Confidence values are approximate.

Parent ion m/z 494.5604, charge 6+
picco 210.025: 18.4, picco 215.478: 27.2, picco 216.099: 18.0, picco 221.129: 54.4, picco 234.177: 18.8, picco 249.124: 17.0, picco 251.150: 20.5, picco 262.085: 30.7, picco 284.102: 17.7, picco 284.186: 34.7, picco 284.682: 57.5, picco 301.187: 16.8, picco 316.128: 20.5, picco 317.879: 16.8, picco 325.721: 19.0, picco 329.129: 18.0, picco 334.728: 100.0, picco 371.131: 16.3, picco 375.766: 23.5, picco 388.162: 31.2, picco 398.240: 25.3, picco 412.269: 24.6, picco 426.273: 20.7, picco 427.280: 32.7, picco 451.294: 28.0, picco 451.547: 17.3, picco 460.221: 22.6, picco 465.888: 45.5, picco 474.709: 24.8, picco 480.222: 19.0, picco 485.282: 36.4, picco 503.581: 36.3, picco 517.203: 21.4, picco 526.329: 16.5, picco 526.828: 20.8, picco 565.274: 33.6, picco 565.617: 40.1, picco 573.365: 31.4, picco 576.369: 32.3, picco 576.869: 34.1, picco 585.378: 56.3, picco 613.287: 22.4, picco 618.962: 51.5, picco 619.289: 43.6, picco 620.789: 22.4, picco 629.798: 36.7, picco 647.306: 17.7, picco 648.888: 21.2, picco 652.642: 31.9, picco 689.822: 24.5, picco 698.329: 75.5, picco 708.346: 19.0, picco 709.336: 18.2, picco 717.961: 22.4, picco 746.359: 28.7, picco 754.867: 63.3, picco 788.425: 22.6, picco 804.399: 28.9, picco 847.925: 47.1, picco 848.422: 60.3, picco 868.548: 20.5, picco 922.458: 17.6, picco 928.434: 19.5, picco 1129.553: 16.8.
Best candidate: SNWEAGNTFTC[Carbamidomethyl]SVLHEGLHNHHTE[Carbamidomethyl]K
Chance of being right: 25%
Not ruled out: SNWEAGNTFTC[Carbamidomethyl]SVLHEGLHNH[Carbamidomethyl]HTEK - 20%; SNWEAGNTFTC[Carbamidomethyl]SVLHEGLHNHH[Carbamidomethyl]TEK - 20%; anything else - 35%
The peaks do not settle the modification site.
Observed mass: 2961.319 Da
Marked peaks (best match): 698.329 = y11++, 754.867 = y12++, 848.422 = y14++ 13C, 618.962 = y15+++, 847.925 = y14++, 465.888 = y11+++, 565.617 = y14+++, 629.798 = y10++, 503.581 = y12+++, 565.274 = y9++, 652.642 = y16+++, 388.162 = b3+, 804.399 = y13++, 746.359 = y12-NH3++, 689.822 = y11-NH3++, 460.221 = internal C[Carbamidomethyl]SVL, 620.789 = y10-H2O++, 517.203 = b4+, 480.222 = y7++, 708.346 = y5+, 1129.553 = y9+, 371.131 = b3-NH3+

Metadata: The sample under study is from Mus musculus. Cleavage enzyme: trypsin. These are HCD spectra acquired on Q Exactive HF.